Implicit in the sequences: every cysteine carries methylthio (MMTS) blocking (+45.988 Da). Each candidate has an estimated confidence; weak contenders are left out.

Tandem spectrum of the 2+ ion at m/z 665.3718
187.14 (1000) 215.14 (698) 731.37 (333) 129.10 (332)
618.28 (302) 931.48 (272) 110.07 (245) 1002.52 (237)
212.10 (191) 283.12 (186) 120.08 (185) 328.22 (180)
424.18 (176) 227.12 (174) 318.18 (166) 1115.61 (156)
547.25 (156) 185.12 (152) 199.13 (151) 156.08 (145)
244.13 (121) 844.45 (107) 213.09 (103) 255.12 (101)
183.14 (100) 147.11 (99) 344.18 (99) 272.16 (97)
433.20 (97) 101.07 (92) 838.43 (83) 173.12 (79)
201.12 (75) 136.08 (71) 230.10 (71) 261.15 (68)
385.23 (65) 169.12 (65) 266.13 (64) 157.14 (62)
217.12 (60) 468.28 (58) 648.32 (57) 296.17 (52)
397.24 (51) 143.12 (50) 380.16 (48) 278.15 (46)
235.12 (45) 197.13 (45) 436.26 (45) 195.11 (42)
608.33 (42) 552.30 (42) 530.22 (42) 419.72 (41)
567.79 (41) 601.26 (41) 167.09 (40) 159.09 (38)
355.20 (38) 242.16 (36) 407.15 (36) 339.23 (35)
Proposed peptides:
- TLLASIIANDGNK | high
Modified residues: none
Precursor mass error: -0.7 ppm
Backbone bonds with an ion: 9 of 12
Stretches of unproven order: T1-L2, G11-K13
Labelled peaks:
  318.18 y3
  433.20 y4
  547.25 y5
  618.28 y6
  731.37 y7
  844.45 y8
  931.48 y9
  1002.52 y10
  1115.61 y11
  215.14 b2
  328.22 b3
  129.10 y1-H2O
  530.22 y5-NH3
  601.26 y6-NH3
  197.13 b2-H2O
  468.28 b5-H2O
  187.14 a2
  201.12 int(SI)
  272.16 int(LAS)

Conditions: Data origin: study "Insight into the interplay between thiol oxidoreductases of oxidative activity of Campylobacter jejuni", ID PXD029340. The material is from Campylobacter jejuni subsp. jejuni 81116. Sample conditions: strain: 81116; genome: CP000814; material: cells; extract: periplasmic proteins (osmotic shock, TCA precipitation); medium: BHI with 5% fetal bovine serum; time: 16-18 h; setting: microaerobic, 37 °C. Proteolysis was carried out with trypsin. Instrument for these spectra: Q Exactive.